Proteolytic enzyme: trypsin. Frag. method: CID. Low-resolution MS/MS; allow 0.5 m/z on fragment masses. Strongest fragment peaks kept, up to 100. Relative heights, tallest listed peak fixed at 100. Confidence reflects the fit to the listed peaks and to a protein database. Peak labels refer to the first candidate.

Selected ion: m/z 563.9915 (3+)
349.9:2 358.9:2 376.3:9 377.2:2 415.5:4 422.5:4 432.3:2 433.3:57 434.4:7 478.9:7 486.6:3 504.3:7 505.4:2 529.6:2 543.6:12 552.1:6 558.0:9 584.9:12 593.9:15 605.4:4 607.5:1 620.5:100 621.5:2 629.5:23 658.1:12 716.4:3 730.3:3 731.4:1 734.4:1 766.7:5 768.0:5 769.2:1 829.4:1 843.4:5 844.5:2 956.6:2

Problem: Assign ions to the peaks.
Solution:
376.3 → y1 +K(+229.16)
433.3 → y2 +G
504.3 → y3 +A
605.4 → y4 +T
730.3 → b4
843.4 → b5 +I
422.5 → b5++
956.6 → b6 +L
478.9 → b6++
543.6 → b7++ +E
593.9 → b8++ +T
629.5 → b9++ +A
658.1 → b10++ +G
584.9 → b8-H2O++
620.5 → b9-H2O++
558.0 → precursor-H2O+++
377.2 → y1 isotope
434.4 → y2 isotope
505.4 → y3 isotope
731.4 → b4 isotope
844.5 → b5 isotope

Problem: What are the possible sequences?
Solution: (+229.16)-NEAWILETAGK(+229.16)
Confidence in the match: very high

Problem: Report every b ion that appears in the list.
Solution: b4, b5, b6, b7, b8, b9 and b10.

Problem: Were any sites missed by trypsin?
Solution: The peptide contains none.

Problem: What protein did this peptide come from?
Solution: Secernin-3 (SCRN3, Q0VDG4), residues 162 to 172.

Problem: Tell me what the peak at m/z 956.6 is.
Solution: The identity of the m/z 956.6 peak is b6: the first 6 residues (NEAWIL), charge 1+.